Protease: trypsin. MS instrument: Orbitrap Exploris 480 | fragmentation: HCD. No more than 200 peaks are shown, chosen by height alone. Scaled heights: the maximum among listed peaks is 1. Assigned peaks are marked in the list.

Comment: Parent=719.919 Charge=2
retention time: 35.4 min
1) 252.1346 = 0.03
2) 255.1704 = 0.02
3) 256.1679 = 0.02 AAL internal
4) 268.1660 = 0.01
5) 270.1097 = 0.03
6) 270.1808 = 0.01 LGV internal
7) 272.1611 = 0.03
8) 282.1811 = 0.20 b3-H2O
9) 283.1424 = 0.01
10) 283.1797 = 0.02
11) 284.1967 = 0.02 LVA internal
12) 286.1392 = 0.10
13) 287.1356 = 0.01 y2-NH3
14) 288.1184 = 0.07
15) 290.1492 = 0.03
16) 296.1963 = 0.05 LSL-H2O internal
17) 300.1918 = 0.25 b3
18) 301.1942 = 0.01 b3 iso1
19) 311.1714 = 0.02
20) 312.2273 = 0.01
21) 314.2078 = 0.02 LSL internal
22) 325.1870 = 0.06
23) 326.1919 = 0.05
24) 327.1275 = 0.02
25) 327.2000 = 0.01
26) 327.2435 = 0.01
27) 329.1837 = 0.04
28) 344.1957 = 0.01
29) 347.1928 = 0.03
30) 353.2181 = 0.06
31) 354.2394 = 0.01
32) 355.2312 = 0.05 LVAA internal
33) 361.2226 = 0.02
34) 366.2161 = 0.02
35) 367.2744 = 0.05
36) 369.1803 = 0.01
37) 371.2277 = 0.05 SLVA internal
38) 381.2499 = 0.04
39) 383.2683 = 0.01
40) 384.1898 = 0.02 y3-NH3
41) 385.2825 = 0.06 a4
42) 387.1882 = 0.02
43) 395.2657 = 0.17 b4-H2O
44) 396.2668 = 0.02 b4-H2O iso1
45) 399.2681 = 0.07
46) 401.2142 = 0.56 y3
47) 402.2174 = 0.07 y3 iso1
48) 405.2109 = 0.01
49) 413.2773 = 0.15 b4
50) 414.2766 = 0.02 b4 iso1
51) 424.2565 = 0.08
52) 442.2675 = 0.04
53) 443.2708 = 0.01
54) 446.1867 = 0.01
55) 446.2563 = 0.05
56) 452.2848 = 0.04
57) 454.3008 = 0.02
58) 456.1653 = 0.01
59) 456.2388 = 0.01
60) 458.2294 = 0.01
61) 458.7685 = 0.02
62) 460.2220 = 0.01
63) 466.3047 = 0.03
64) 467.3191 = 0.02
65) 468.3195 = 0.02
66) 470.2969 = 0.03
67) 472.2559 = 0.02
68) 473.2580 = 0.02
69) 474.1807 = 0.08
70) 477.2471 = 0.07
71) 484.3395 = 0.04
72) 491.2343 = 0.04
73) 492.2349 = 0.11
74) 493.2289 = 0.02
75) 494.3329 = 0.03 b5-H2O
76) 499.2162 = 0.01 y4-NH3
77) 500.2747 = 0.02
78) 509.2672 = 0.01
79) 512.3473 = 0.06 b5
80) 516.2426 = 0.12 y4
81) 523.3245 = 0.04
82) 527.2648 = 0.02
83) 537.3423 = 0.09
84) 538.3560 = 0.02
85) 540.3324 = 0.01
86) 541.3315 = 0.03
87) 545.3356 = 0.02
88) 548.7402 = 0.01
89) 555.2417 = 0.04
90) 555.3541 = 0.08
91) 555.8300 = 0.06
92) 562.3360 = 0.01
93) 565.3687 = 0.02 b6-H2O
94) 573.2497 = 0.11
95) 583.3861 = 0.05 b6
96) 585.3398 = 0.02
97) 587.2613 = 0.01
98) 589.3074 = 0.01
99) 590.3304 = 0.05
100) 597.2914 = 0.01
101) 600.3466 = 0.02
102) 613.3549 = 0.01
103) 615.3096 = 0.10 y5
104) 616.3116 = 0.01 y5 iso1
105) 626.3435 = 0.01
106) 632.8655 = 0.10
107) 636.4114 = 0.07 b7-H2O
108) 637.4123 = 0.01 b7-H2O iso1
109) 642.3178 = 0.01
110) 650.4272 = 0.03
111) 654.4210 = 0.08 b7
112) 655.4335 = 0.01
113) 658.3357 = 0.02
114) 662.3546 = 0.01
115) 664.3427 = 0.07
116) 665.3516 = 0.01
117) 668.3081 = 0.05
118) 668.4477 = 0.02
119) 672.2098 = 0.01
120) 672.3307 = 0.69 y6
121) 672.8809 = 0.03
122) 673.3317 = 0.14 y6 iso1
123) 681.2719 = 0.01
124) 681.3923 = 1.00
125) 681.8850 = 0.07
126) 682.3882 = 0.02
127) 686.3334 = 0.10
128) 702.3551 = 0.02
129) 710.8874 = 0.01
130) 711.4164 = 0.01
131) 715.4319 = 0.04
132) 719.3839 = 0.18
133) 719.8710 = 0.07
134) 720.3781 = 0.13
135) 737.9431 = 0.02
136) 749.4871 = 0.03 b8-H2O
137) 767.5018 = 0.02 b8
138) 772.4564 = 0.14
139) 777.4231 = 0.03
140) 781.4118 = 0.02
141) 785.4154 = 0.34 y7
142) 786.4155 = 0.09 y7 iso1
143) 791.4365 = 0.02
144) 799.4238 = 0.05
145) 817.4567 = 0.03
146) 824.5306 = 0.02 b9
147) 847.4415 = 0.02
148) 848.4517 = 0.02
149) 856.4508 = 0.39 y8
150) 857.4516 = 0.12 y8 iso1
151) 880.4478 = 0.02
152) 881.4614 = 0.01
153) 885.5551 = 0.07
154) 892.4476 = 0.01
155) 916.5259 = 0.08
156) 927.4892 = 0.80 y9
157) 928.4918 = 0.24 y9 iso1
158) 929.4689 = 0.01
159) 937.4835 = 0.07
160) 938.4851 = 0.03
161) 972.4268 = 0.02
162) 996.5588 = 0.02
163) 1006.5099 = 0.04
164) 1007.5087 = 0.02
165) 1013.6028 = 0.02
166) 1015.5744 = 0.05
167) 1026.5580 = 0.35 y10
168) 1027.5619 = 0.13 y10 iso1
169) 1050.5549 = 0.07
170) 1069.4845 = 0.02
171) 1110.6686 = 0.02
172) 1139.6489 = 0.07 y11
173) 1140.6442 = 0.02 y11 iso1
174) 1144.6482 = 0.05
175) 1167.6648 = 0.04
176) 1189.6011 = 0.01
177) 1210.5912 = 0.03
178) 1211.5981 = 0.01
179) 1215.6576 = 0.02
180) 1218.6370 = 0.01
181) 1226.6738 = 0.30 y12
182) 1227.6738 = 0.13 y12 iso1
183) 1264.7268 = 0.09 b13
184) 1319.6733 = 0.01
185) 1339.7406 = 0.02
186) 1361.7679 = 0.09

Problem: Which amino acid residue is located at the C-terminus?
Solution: Arginine, written R.

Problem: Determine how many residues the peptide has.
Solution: It has 14 residues.

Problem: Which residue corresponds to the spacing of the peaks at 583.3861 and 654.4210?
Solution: A residue mass of 71.0371, that of alanine (A), matches the observed gap of 71.0349.

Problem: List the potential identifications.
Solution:
1) VLSLVAALGVDPER (confidence 0.99)
Probable second peptide in the scan: DATGEVIIPPGPQLGGLVVEAK [z=3] - b3 288.1184, y3 347.1928, b5 474.1807, b6 573.2497, b7 686.3334, y7 715.4319, y8 772.4564, b8 799.4238, y10 1013.6028